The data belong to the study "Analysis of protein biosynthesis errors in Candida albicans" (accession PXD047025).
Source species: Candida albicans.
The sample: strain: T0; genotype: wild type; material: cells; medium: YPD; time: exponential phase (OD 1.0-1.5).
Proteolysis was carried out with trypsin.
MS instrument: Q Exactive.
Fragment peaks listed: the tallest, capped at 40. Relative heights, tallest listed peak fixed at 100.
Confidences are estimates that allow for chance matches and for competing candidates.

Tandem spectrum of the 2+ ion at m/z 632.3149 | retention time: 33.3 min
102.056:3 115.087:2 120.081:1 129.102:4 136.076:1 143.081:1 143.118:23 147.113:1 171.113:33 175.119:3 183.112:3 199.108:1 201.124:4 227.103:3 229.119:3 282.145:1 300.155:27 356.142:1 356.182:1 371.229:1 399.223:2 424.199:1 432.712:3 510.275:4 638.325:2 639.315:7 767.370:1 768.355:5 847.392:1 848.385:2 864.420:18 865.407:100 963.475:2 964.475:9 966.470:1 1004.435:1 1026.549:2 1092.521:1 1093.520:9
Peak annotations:
mz,ion
102.056,immonium E
136.076,immonium Y
143.118,a2
171.113,b2
175.119,y1
199.108,internal PE-CO
201.124,internal VE-CO
227.103,internal PE
229.119,internal VE
282.145,b3-H2O
300.155,b3
371.229,a4
399.223,b4
424.199,y7-H2O^2+
510.275,y4
639.315,y5
768.355,y6
847.392,y7-H2O
848.385,y7-NH3
865.407,y7
964.475,y8
1093.520,y9
Leading candidate: AVEVPEQ[+0.9840]TAYR [95%]
Formula: C55H86N14O20
Error: +0.8 ppm
Cleavages seen: 7 of 10
Measured neutral mass: 1262.615 Da
Residues the ladder does not order: A1-V2, T8-Y10